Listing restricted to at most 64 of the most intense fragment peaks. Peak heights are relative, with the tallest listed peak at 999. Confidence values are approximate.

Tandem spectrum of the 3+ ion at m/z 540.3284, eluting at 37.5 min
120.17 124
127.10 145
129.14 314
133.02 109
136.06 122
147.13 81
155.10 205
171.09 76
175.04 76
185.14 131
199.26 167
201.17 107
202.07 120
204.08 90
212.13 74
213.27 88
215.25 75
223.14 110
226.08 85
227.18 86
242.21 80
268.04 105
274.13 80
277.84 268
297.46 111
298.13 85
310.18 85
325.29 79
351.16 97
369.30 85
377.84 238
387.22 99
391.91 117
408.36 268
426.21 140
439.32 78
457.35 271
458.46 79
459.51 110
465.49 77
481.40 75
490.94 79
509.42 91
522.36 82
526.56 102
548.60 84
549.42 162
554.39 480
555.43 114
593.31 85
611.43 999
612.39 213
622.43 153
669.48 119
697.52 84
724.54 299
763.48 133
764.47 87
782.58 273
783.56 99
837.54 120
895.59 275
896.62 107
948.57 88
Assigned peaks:
- y1 +K, 147.13
- y2 +G, 204.08
- y5 +PGV, 457.35
- y6 +P, 554.39
- y6 2+, 277.84
- y7 +G, 611.43
- y8 +I, 724.54
- y9 +L, 837.54
- b2 +IK, 242.21
- b5 +GPI, 509.42
- b6 +L, 622.43
- b7 +C[+57.0215], 782.58
- b7 2+, 391.91
- b8 +L, 895.59
- y1-H2O, 129.14
- a5, 481.40
- y5 13C, 458.46
- y6 13C, 555.43
- b7 13C, 783.56
- b8 13C, 896.62
Best match: IKGPILC[+57.0215]LIGPPGVGK, probability 99%
Error: -0.4 ppm
Intensity explained: 47%
Backbone bonds with an ion: 10 of 15
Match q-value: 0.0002
Protein: Lon protease (lon, P57549)
Position in protein: 347-362
Stretches of unproven order: I1-K2, G3-I5, P12-V14

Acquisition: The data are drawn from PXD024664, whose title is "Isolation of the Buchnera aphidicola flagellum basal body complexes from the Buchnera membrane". This one is from Buchnera aphidicola str. APS (Acyrthosiphon pisum). Conditions of this sample: strain: APS (symbiont of Acyrthosiphon pisum); material: Buchnera cells isolated from pea aphids; host: Acyrthosiphon pisum line LSR1, 4th instar. Enzyme used for proteolysis: trypsin. Instrument used: Orbitrap Fusion. Fragment tolerance: 0.5 m/z.